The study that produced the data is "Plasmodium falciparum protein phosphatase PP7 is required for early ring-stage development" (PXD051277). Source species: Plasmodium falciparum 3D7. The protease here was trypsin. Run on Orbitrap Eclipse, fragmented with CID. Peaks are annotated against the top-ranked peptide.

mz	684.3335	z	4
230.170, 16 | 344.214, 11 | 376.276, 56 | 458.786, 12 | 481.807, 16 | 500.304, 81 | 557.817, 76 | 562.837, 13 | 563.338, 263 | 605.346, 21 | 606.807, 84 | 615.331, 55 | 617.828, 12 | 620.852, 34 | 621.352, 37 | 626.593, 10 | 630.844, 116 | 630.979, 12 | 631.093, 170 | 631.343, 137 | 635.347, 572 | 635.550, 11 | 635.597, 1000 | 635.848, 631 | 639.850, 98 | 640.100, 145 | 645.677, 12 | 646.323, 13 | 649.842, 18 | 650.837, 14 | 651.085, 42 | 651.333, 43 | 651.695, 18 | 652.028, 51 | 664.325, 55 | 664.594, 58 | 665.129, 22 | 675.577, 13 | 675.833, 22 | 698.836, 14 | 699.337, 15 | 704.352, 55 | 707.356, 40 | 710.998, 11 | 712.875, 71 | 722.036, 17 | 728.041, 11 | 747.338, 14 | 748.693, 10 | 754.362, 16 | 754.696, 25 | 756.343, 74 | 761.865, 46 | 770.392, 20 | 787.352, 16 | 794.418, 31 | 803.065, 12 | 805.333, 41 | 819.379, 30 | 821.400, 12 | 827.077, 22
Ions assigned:
m/z 376.276: y1
m/z 605.346: y3
m/z 481.807: y4²⁺
m/z 563.338: y5²⁺
m/z 620.852: y6²⁺
m/z 704.352: y7²⁺
m/z 761.865: y8²⁺
m/z 819.379: y9²⁺
m/z 344.214: b1
m/z 458.786: b4²⁺
m/z 606.807: b6²⁺
m/z 664.325: b7²⁺
m/z 805.333: b9²⁺
m/z 712.875: y8-H3PO4²⁺
m/z 770.392: y9-H3PO4²⁺
m/z 500.304: b5-H3PO4²⁺
m/z 557.817: b6-H3PO4²⁺
m/z 615.331: b7-H3PO4²⁺
m/z 698.836: b8-H3PO4²⁺
m/z 756.343: b9-H3PO4²⁺
m/z 230.170: whole tag
m/z 621.352: y6²⁺ M+1
m/z 699.337: b8-H3PO4²⁺ M+1
Top candidate: (tmt)-NSQK(tmt)T(ph)DDS(ph)DYK(tmt)NDK(tmt) [0.55]; else (tmt)-NS(ph)QK(tmt)TDDS(ph)DYK(tmt)NDK(tmt) [0.45]
The fragments leave the site open.
Protein's organism: Plasmodium falciparum
Neutral mass: 2733.305 Da